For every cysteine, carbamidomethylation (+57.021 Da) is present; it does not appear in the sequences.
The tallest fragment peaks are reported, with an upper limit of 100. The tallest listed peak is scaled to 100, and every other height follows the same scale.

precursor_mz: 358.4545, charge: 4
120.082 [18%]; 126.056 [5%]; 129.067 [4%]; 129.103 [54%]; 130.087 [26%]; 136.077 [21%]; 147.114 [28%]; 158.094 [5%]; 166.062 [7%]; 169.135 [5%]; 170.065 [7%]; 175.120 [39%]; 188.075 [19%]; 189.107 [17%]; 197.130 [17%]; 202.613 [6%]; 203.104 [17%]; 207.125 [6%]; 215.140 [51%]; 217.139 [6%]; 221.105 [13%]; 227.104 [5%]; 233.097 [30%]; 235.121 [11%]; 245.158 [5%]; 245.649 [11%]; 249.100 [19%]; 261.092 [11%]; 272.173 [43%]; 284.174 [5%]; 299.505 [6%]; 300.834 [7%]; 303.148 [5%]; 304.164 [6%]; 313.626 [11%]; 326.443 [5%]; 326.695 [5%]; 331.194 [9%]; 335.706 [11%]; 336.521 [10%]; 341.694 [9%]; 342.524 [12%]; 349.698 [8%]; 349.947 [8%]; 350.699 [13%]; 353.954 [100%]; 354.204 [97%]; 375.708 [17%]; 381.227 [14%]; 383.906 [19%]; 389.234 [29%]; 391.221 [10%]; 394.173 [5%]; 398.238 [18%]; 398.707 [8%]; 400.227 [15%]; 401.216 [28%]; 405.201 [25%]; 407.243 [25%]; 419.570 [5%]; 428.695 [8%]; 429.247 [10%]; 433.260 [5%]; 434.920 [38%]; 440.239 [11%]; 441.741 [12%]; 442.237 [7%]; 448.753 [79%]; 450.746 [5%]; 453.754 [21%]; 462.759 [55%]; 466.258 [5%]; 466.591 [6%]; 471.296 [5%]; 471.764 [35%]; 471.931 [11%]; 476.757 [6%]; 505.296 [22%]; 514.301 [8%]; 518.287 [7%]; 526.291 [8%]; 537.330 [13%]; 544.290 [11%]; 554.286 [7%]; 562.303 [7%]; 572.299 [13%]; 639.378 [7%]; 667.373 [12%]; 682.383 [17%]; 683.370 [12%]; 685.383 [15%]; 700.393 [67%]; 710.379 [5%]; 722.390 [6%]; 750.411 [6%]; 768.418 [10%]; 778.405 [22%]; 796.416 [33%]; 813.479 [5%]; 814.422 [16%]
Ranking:
1. QHRLPERLPER, probability 99%
Modifications: none
Formula: C61H103N23O17
Calculated mass: 1429.7902 Da
Share of listed intensity explained: 36%
Protein: Ankyrin repeat domain-containing protein 17 isoform X1 (LOC113496677, A0A7E5VUF2)
Organism: Trichoplusia ni
Precursor neutral mass: 1429.789 Da
Order not fixed by the main ion series: none
Interpreted peaks:
y1-NH3 158.094
y1 175.120
b3-H2O++ 202.613
b3-NH3++ 203.104
b2-NH3 249.100
y7+++ 299.505
y2 304.164
y10++++ 326.443
y10++++ isotope 326.695
y5++ 335.706
parent-H2O++++ 353.954
parent-NH3++++ 354.204
y9+++ 389.234
y6-H2O++ 391.221
y6++ 400.227
y3 401.216
b3-NH3 405.201
b10+++ 419.570
y10+++ 434.920
y7-NH3++ 440.239
y7++ 448.753
b7-NH3++ 450.746
y8++ 505.296
y4 514.301
b4-NH3 518.287
PERLPE internal 722.390

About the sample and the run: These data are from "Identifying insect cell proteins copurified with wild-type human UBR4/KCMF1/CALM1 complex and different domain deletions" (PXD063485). Species sampled: Trichoplusia ni. The sample: strain: High Five cells; material: purified recombinant human UBR4/KCMF1/CALM1 complex with copurified insect proteins; extract: HisTrap affinity and size-exclusion purification. Proteolysis was carried out with trypsin. Data were collected with HCD fragmentation on Orbitrap Exploris 480.